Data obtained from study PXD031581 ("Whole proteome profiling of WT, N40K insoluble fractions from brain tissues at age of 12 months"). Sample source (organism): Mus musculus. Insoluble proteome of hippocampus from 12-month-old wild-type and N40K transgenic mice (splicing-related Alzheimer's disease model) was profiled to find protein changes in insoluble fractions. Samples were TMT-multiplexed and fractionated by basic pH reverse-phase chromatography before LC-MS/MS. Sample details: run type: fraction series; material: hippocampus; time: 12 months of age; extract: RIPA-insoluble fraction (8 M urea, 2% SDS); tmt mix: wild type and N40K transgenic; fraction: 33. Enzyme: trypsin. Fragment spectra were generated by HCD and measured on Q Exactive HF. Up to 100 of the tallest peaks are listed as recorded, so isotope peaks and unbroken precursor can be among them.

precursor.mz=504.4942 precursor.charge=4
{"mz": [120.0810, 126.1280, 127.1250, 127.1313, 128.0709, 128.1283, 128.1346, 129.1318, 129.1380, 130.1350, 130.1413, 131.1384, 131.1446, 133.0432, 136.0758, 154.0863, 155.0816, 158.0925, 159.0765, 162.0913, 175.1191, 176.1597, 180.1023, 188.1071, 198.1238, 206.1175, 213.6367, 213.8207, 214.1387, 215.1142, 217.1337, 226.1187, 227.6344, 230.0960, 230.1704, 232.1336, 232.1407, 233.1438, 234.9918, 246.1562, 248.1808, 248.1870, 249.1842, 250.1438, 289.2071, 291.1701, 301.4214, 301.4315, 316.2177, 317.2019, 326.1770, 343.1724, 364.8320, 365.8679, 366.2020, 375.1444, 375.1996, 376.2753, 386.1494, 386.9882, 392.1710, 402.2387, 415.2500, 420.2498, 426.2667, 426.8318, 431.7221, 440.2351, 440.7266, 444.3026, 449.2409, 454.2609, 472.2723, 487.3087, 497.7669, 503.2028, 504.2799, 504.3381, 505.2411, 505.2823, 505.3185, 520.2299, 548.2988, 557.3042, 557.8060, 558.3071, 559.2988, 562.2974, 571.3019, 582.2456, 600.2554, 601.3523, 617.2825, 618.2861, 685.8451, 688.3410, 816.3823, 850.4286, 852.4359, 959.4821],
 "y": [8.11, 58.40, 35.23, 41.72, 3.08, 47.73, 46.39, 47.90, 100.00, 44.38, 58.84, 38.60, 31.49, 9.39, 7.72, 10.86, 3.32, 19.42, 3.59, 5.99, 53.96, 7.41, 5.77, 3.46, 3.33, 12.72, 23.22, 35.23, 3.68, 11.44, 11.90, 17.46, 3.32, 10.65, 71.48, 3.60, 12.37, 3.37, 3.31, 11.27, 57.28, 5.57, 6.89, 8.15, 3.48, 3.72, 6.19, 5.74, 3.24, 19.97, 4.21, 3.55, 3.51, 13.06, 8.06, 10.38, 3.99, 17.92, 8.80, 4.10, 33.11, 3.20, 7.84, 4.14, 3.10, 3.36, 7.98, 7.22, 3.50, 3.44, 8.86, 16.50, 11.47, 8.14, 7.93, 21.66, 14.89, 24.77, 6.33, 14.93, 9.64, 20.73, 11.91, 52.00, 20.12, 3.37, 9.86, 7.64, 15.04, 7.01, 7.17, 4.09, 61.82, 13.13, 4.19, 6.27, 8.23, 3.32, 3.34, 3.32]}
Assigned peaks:
  175.1191 y1 +R
  232.1407 y2 +G
  392.1710 y3 +C(cam)
  520.2299 y4 +Q
  617.2825 y5 +P
  317.2019 b1 +(tmt)-S
  454.2609 b2 +H
  227.6344 b2++
  449.2409 b6++
  497.7669 b7++ +P
  571.3019 b8++ +F
  158.0925 y1-NH3
  215.1142 y2-NH3
  375.1444 y3-NH3
  600.2554 y5-NH3
  440.2351 b6-H2O++
  440.7266 b6-NH3++
  562.2974 b8-H2O++
  289.2071 a1
  426.2667 a2
  343.1724 internal GER
  386.1494 internal C(cam)PQ
  120.0810 imm(F)
  133.0432 imm(C(cam))
  230.1704 whole tag
  126.1280 reporter ion
  127.1250 reporter ion
  127.1313 reporter ion
  128.1283 reporter ion
  128.1346 reporter ion
  129.1318 reporter ion
  129.1380 reporter ion
  130.1350 reporter ion
  130.1413 reporter ion
  131.1384 reporter ion
  131.1446 reporter ion
  233.1438 y2 isotope
  618.2861 y5 isotope
Top hit: (tmt)-SHTGERPFPC(cam)PQC(cam)GR (99%)
Monoisotopic mass: 2013.9464 Da | Mass error: +0.6 ppm | Bond coverage: 10 of 14 | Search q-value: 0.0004 | From protein: Zinc finger protein 672 (Znf672, Q99LH4) | Taxon: Mus musculus | Observed mass: 2013.948 Da | Order not shown by the fragments: T3-R6, P9-C10